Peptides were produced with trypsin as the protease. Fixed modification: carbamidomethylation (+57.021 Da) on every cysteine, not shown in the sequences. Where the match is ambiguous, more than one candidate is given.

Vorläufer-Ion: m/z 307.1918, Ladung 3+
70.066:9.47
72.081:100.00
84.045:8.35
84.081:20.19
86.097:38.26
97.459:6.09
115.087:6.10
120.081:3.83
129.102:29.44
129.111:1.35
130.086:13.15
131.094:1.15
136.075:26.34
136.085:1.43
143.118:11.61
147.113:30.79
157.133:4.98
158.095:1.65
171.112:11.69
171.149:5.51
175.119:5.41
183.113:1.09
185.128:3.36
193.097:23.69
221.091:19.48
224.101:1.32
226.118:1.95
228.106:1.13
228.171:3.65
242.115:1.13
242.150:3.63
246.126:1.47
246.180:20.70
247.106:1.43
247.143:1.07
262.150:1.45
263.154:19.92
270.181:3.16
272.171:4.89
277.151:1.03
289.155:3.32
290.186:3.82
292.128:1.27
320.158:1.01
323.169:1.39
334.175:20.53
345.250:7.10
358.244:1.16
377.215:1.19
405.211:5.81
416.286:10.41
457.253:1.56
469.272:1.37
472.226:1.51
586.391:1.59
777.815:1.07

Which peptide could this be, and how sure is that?
  GYLAVAVVK | confident

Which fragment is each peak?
{"147.11": "y1", "246.18": "y2", "345.25": "y3", "416.29": "y4", "586.39": "y6", "221.09": "b2", "334.18": "b3", "405.21": "b4", "129.10": "y1-H2O", "130.09": "y1-NH3", "228.17": "y2-H2O", "193.10": "a2", "377.22": "a4", "143.12": "internal AV-CO", "157.13": "internal LA-CO", "171.11": "internal AV", "185.13": "internal LA", "242.15": "internal AVA", "270.18": "internal VAV", "72.08": "immonium V", "84.08": "immonium K-NH3", "86.10": "immonium L/I", "136.08": "immonium Y"}

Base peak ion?
The ion immonium V gives the peak at m/z 72.081; it corresponds to the immonium ion of valine.